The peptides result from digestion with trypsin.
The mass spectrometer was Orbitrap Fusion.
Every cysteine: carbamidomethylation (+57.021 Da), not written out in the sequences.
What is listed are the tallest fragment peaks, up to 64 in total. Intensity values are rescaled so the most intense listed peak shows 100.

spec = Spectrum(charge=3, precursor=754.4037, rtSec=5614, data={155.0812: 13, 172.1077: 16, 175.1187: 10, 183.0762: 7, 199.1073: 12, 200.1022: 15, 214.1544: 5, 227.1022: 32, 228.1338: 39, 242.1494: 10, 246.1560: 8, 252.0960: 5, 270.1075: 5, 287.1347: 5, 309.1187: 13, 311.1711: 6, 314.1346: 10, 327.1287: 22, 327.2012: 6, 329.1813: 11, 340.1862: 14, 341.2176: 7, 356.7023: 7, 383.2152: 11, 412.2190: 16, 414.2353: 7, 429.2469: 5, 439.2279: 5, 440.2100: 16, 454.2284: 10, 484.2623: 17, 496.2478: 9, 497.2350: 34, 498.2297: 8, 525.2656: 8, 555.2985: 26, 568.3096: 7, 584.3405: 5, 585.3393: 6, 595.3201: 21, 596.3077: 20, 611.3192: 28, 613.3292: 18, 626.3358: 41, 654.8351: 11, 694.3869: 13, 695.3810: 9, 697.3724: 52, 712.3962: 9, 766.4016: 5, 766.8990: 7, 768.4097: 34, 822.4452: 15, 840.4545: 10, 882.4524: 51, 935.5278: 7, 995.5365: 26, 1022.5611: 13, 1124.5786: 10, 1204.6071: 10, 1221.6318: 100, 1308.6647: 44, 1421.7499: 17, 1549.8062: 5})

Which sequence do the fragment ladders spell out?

Charge 3+ and m/z 754.4037 put the neutral mass of the precursor at 2260.189 Da.

y series, read from the C-terminus, beginning at water plus a proton (19.018):
y1 175.1187: +156.1009 = R
y2 246.1560: +71.0373 = A
y3 383.2152: +137.0592 = H
y4 484.2623: +101.0471 = T
y5 555.2985: +71.0362 = A
y6 626.3358: +71.0373 = A
y7 697.3724: +71.0366 = A
y8 768.4097: +71.0373 = A
y9 882.4524: +114.0427 = N
y10 995.5365: +113.0841 = L/I
y11 1124.5786: +129.0421 = E
y12 1221.6318: +97.0532 = P
y13 1308.6647: +87.0329 = S
y14 1421.7499: +113.0852 = L/I
y15 1549.8062: +128.0563 = Q
How far from the last y ion to MH+? 711.39 = a stretch of undetermined residues

Start at 1.007 (a proton) and follow the b series from the N-terminus:
b2 200.1022: +199.0949 = a gap that may be A + Q (this step gives no order)
b3 287.1347: +87.0325 = S
b? 613.3292: +326.1945 = a stretch of undetermined residues
b? 712.3962: +99.0670 = V
b? 840.4545: +128.0583 = Q

What the steps support is [gap 199.0949]S[gap 326.1945]VQLSPELNAAAATHAR; they leave the rest open. Any L could be I.

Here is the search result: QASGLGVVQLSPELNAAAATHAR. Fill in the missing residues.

199.0949 = QA (calculated 199.096)
326.1945 = GLGV (calculated 326.195)
Peptide mass: 2260.192 Da (calculated).

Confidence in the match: 99%
Matched peaks: 172.11 = a2, 175.12 = y1, 183.08 = b2-NH3, 199.11 = internal PE-CO, 200.10 = b2, 214.15 = internal QL-CO, 227.10 = internal PE, 228.13 = internal VQ, 242.15 = internal QL, 246.16 = y2, 270.11 = b3-NH3, 287.13 = b3, 311.17 = internal QLS-H2O, 314.13 = internal SPE, 327.13 = b4-NH3, 327.20 = internal VVQ, 329.18 = internal QLS, 340.19 = y7-H2O²⁺, 341.22 = internal VQL, 383.22 = y3, 439.23 = b5-H2O, 440.21 = b5-NH3, 454.23 = internal PELN, 484.26 = y4, 496.25 = b6-H2O, 497.24 = b6-NH3, 525.27 = internal PELNA, 555.30 = y5, 595.32 = b7-H2O, 596.31 = b7-NH3, 611.32 = y12²⁺, 613.33 = b7, 626.34 = y6, 654.84 = y13²⁺, 694.39 = b8-H2O, 697.37 = y7, 712.40 = b8, 766.40 = y15-H2O²⁺, 766.90 = y15-NH3²⁺, 768.41 = y8, 822.45 = b9-H2O, 840.45 = b9, 882.45 = y9, 935.53 = b10-H2O, 995.54 = y10, 1022.56 = b11-H2O, 1124.58 = y11, 1204.61 = y12-NH3, 1221.63 = y12, 1308.66 = y13, 1421.75 = y14, 1549.81 = y15